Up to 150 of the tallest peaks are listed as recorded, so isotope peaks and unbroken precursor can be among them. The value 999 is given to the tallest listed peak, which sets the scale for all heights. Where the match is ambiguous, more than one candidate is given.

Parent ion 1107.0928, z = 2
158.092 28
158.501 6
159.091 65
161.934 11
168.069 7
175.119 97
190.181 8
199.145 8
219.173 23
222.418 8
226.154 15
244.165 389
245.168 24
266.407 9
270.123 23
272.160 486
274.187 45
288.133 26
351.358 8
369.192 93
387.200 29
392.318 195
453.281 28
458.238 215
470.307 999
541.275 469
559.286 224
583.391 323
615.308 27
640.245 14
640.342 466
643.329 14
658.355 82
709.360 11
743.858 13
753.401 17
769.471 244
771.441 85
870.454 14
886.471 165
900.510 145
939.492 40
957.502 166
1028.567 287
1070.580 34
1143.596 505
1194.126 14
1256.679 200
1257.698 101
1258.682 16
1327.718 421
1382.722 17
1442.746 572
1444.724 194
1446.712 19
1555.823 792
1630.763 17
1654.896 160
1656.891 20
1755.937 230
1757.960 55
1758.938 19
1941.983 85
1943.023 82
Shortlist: {"(cam)-TLWTVLDAIDQMWLPVVR": "moderate, 65%"}
Observed mass: 2212.171 Da
Explained peaks:
mz,ion
175.12,y1+
274.19,y2+
470.31,y4+
583.39,y5+
769.47,y6+
900.51,y7+
1028.57,y8+
1143.60,y9+
1256.68,y10+
1327.72,y11+
1442.75,y12+
1555.82,y13+
1654.90,y14+
1755.94,y15+
272.16,b2+
458.24,b3+
559.29,b4+
658.36,b5+
771.44,b6+
886.47,b7+
957.50,b8+
1070.58,b9+
1444.72,b12+
158.09,y1-NH3+
453.28,y4-NH3+
541.28,b4-H2O+
640.34,b5-H2O+
939.49,b8-H2O+
244.17,a2+
199.15,int. VV
270.12,int. WT-H2O
288.13,int. WT
369.19,int. WTV-H2O
387.20,int. WTV
159.09,W immonium
245.17,a2+ M+1

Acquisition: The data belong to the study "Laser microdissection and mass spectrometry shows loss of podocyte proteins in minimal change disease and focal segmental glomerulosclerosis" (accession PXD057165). The sample was prepared from Homo sapiens. Enzymatic digestion was performed using trypsin. MS/MS acquired on Q Exactive.